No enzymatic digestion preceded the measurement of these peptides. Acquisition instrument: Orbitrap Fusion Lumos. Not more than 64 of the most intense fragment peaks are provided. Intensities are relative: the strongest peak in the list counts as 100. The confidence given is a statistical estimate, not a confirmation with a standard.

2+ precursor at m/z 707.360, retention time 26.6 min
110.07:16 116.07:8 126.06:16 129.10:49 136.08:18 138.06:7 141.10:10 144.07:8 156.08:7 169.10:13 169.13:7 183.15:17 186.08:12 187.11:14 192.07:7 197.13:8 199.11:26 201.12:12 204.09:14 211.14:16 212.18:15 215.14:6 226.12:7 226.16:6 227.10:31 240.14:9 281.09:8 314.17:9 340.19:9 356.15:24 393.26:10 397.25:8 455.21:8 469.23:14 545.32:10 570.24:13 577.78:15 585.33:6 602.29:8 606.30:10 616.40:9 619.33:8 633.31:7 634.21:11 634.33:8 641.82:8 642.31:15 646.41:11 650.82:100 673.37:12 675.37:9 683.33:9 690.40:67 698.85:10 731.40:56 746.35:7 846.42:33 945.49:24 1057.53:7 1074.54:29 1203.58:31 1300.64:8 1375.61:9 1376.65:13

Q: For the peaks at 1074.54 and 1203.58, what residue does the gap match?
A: The interval measures 129.04 and matches glutamate (E), residue mass 129.04.

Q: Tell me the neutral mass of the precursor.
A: The value is 1412.705 Da, the product of (m/z − 1.00728) and 2.

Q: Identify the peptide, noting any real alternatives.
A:
#1 LPEEVDWRNKGA (prob. 99%)

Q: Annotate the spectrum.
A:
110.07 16 ?
116.07 8 ?
126.06 16 ?
129.10 49 ?
136.08 18 ?
138.06 7 ?
141.10 10 ?
144.07 8 ?
156.08 7 ?
169.10 13 ?
169.13 7 ?
183.15 17 a2
186.08 12 ?
187.11 14 ?
192.07 7 ?
197.13 8 ?
199.11 26 ?
201.12 12 ?
204.09 14 ?
211.14 16 b2
212.18 15 ?
215.14 6 ?
226.12 7 ?
226.16 6 ?
227.10 31 ?
240.14 9 ?
281.09 8 ?
314.17 9 ?
340.19 9 b3
356.15 24 internal PEE
393.26 10 ?
397.25 8 ?
455.21 8 internal PEEV
469.23 14 b4
545.32 10 y5
570.24 13 internal PEEVD
577.78 15 ?
585.33 6 internal WRNK
602.29 8 y10^2
606.30 10 ?
616.40 9 ?
619.33 8 ?
633.31 7 ?
634.21 11 ?
634.33 8 b10^2
641.82 8 y11-H2O^2
642.31 15 y11-NH3^2
646.41 11 ?
650.82 100 y11^2
673.37 12 ?
675.37 9 ?
683.33 9 b6
690.40 67 ?
698.85 10 precursor-NH3^2
731.40 56 y6
746.35 7 ?
846.42 33 y7
945.49 24 y8
1057.53 7 ?
1074.54 29 y9
1203.58 31 y10
1300.64 8 y11
1375.61 9 ?
1376.65 13 ?

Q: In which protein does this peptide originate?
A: Cathepsin L-like protein (A0A6G7S618), residues 119 to 130.

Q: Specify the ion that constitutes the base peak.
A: m/z 650.82: y11^2, the last 11 residues (PEEVDWRNKGA), charge 2+.

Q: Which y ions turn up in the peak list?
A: y5, y6, y7, y8, y9, y10 and y11.